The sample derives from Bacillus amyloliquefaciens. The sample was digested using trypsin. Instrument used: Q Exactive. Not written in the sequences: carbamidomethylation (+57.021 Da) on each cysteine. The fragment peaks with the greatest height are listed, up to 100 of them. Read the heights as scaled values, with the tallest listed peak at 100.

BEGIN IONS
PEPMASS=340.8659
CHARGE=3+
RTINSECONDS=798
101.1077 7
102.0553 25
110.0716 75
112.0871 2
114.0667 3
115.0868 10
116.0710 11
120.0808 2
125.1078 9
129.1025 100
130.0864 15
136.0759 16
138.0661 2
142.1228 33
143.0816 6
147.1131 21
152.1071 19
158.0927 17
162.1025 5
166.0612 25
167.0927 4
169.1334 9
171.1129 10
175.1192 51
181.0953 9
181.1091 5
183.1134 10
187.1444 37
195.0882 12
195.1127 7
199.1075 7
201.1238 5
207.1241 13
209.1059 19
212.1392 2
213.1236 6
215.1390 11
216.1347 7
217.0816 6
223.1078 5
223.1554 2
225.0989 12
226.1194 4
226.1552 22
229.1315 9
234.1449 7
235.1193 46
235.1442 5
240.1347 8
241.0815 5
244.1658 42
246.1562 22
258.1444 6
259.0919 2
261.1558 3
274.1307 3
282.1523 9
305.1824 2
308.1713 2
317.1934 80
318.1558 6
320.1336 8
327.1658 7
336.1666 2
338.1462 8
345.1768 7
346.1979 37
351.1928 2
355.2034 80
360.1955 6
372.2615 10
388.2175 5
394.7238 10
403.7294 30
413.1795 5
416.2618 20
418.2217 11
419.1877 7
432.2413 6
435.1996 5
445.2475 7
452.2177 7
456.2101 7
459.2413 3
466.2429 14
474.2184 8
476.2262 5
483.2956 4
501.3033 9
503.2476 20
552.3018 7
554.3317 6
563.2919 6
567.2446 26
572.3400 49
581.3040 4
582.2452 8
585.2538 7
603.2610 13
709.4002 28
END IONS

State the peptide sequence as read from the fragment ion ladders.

The precursor is at m/z 340.8659, its charge is 3+, and its neutral mass is 1019.576 Da.

Reading the y ions from the C-terminus, with water plus a proton (19.018) as the start:
y1 147.1131: +128.0953 = K
y2 244.1658: +97.0527 = P
y3 372.2615: +128.0957 = K
y4 501.3033: +129.0418 = E
y5 572.3400: +71.0367 = A
y6 709.4002: +137.0602 = H
Last y -> MH+ (whole peptide): 311.18 = unidentified residues

These singly charged ions give only part of the sequence: [gap 311.18]HAEKPK.

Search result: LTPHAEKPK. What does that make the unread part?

311.18: LTP, 311.185 by calculation
Total: 1019.576 Da calculated, 1019.576 Da from the precursor.

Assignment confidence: 0.99
What each peak is: 101.1077 imm. K, 102.0553 imm. E, 110.0716 imm. H, 129.1025 y1-H2O, 130.0864 y1-NH3, 147.1131 y1, 187.1444 a2, 215.1390 b2, 226.1552 y2-H2O, 244.1658 y2, 318.1558 int. TPH-H2O, 320.1336 int. HAE-H2O, 336.1666 int. TPH, 338.1462 int. HAE, 346.1979 y6-H2O 2+, 355.2034 y6 2+, 372.2615 y3, 394.7238 y7-H2O 2+, 403.7294 y7 2+, 435.1996 int. PHAE, 445.2475 y8-H2O 2+, 466.2429 int. HAEK, 483.2956 y4-H2O, 501.3033 y4, 554.3317 y5-H2O, 563.2919 int. PHAEK, 572.3400 y5, 709.4002 y6